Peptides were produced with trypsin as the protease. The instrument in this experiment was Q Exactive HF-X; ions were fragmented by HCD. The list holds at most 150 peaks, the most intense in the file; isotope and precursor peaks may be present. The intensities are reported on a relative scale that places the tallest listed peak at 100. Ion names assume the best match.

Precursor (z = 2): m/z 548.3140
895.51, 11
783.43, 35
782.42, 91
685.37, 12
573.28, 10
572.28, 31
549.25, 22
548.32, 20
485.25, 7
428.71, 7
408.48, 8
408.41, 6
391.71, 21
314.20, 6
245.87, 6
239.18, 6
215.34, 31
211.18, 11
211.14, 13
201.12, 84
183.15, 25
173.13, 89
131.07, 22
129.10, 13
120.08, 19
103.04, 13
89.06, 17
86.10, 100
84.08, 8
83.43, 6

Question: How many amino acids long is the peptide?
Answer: It contains 9 residues.

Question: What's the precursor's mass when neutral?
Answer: Subtract 1.00728 from the m/z and multiply the result by 2: 1094.613 Da.

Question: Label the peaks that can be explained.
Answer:
485.25: y3 +YFR
572.28: y4 +S
685.37: y5 +I
782.42: y6 +P
391.71: y6++
895.51: y7 +L
201.12: b2 +SL
173.13: a2
183.15: internal LP-CO
211.14: internal LP
86.10: imm L/I
120.08: imm F
573.28: y4 M+1
783.43: y6 M+1

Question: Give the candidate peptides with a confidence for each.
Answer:
- SLLPISYFR 99%